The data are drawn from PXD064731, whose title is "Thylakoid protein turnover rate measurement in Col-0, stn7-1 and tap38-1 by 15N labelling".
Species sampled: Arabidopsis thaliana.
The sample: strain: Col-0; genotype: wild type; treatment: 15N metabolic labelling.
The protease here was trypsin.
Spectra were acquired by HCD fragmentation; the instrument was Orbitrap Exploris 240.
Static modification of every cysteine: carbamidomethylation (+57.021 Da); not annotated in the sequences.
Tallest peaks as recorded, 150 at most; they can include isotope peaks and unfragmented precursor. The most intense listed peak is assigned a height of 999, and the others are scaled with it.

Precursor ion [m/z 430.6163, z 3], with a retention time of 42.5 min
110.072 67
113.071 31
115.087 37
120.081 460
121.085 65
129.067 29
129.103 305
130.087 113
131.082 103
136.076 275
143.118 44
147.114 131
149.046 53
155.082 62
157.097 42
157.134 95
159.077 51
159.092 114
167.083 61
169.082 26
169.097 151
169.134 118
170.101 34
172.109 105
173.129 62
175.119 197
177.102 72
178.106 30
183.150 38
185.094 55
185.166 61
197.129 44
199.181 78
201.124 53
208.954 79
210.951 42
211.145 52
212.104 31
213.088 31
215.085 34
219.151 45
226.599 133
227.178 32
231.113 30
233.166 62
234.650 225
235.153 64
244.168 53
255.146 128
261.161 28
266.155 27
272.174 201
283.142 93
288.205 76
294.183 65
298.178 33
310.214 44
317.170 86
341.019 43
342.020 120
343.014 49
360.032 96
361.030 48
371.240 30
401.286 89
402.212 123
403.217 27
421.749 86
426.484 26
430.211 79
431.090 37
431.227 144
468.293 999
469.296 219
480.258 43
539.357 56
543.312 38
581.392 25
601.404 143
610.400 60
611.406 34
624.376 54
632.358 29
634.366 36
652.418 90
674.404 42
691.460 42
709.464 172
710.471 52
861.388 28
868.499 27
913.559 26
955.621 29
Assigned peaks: y(1) (175.119); y(4)^2 (234.650); y(4)^2 iso1 (235.153); y(2)-NH3 (255.146); y(2) (272.174); internal PVP (294.183); internal SPL (298.178); internal PLV (310.214); y(3) (371.240); y(4) (468.293); y(4) iso1 (469.296); b(5) (539.357); y(6) (652.418); b(7)-H2O (691.460); b(7) (709.464); b(7) iso1 (710.471)
Best candidate: LKSPLVAIPVPR [65%]; else LKSPLVALPVPR [30%]
The sequence fits with Ile and with Leu.
Measured neutral mass: 1288.827 Da